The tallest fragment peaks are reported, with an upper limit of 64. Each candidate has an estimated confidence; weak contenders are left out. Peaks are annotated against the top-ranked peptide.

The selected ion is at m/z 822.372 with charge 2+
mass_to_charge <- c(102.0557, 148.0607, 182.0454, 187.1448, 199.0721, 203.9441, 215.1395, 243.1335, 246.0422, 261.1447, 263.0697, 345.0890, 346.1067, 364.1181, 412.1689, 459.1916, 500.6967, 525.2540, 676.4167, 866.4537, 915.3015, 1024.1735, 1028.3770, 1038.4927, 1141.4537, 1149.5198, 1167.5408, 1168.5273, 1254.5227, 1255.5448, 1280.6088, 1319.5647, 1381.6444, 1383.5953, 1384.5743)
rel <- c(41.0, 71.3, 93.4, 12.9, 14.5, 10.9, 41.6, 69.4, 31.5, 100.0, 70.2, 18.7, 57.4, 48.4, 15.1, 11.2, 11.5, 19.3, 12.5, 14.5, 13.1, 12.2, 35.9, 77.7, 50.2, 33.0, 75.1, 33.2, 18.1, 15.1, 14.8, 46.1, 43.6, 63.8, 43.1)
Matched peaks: [(102.0557, "Imm-E"), (148.0607, "y(1)"), (187.1448, "TL-CO internal"), (199.0721, "b(2)-CH4SO"), (215.1395, "TL internal"), (243.1335, "y(2)-H2O"), (261.1447, "y(2)"), (263.0697, "b(2)"), (346.1067, "b(3)-H2O"), (364.1181, "b(3)"), (459.1916, "b(4)-H2O"), (866.4537, "y(7)"), (915.3015, "b(8)"), (1028.3770, "b(9)"), (1038.4927, "y(9)"), (1149.5198, "y(10)-H2O"), (1167.5408, "y(10)"), (1280.6088, "y(11)"), (1383.5953, "b(12)")]
Leading candidate: DM[+15.9949]TLEGDDLILEIE plus a sodium ion in place of a proton (+21.982 Da), site not determined [90%]
Protein match: Pyruvate carboxylase, mitochondrial (PC, P11498) | Protein positions: 1165-1178 | Measured neutral mass: 1642.729 Da

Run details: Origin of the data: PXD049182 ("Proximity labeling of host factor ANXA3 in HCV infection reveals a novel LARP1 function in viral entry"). The study looks for host proteins near annexin A3 (ANXA3) in hepatitis C virus-infected hepatoma cells, using BioID2 proximity labeling with SILAC quantification. ANXA3-BioID2 or BioID2-only cells, HCV-infected or uninfected, were biotin-labeled. Sample details: organism: Homo sapiens; hepatitis C virus; strain: Huh7.5; material: cell lysate streptavidin pull-down; extract: biotinylated proteins, streptavidin enrichment, in-gel trypsin digest. The proteins underwent trypsin digestion. These are HCD spectra acquired on Q Exactive.